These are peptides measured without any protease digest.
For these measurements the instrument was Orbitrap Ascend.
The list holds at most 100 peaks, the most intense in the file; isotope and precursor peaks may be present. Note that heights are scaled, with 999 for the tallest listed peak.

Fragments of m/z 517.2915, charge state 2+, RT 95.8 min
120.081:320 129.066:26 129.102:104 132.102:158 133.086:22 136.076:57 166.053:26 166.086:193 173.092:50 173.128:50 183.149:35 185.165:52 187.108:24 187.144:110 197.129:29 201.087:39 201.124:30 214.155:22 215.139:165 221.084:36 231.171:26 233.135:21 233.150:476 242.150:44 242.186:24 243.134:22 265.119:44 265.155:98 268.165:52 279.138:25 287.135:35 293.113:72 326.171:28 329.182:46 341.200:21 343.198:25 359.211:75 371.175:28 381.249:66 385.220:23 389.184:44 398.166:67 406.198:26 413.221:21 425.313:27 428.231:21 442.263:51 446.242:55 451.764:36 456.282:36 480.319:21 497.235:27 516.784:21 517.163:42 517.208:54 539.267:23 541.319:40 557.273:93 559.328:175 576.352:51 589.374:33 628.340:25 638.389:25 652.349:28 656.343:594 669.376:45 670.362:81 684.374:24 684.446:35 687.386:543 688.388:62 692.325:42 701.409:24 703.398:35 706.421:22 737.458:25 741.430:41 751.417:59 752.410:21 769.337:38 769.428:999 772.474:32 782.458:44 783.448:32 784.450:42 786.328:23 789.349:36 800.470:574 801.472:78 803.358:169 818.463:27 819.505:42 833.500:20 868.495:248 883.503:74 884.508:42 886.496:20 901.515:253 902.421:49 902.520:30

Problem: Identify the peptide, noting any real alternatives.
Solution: KEMPAVLVF
Assignment confidence: 99%
Competing matches: -

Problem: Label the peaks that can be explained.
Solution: 120.081: Imm-F | 166.086: y1+ | 265.155: y2+ | 268.165: int. PAV | 279.138: b5++ | 371.175: b3-H2O+ | 381.249: int. PAVL | 385.220: b7++ | 389.184: b3+ | 480.319: int. PAVLV | 539.267: b5-H2O+ | 557.273: b5+ | 656.343: b6+ | 741.430: a7+ | 751.417: b7-H2O+ | 769.428: b7+ | 868.495: b8+
Probable second peptide in the scan: KMVSIQITL/2 at m/z 516.81, with 132.102: y1+ | 233.150: y2+ | 359.211: b3+ | 446.242: b4+ | 559.328: b5+ | 687.386: b6+ | 800.470: b7+ | 901.515: b8+